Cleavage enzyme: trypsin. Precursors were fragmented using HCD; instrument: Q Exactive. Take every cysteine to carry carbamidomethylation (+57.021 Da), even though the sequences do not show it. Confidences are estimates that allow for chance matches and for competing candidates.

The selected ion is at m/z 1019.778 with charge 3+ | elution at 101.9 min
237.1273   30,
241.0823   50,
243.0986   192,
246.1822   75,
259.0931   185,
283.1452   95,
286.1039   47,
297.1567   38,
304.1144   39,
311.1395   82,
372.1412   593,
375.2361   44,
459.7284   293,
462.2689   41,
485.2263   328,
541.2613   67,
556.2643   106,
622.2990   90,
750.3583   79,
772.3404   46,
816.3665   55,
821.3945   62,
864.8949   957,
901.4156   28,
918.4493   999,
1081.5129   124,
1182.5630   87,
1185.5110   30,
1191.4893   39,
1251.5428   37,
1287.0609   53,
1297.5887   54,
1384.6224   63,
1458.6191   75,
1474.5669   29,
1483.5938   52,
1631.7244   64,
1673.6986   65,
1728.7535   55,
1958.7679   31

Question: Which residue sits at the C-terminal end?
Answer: R (arginine).

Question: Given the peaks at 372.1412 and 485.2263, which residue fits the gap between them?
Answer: The spacing of 113.0851 matches leucine or isoleucine (L/I), whose residue mass is 113.0841.

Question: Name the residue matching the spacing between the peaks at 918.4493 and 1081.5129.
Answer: A difference of 163.0636 is observed; it matches tyrosine (Y), residue mass 163.0633.

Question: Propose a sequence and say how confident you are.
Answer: (ac)-AEELADTEFHSGESGASDTYPAQCSSLR
Confidence: 99%

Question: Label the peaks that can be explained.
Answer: y3 (375.24), y4 (462.27), y5 (622.30), y6 (750.36), y7 (821.39), y8 (918.45), y8²⁺ (459.73), y9 (1081.51), y9²⁺ (541.26), y10 (1182.56), y11 (1297.59), y12 (1384.62), y16 (1728.75), y23²⁺ (1251.54), y24²⁺ (1287.06), b2 (243.10), b3 (372.14), b4 (485.23), b5 (556.26), b7 (772.34), b10 (1185.51), b13 (1458.62), b16 (1673.70), y8-NH3 (901.42), int(EE-H2O) (241.08), int(EE) (259.09), int(SDT-H2O) (286.10), int(PAQ) (297.16), int(SDT) (304.11)

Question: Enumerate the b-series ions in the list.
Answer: b2, b3, b4, b5, b7, b10, b13 and b16.

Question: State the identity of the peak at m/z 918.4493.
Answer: Peak m/z 918.4493 -> y8: the last 8 residues (PAQCSSLR), charge 1+.

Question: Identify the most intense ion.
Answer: Peak m/z 918.4493 -> y8: the last 8 residues (PAQCSSLR), charge 1+.

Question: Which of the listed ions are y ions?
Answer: y3, y4, y5, y6, y7, y8, y9, y10, y11, y12, y16, y23 and y24.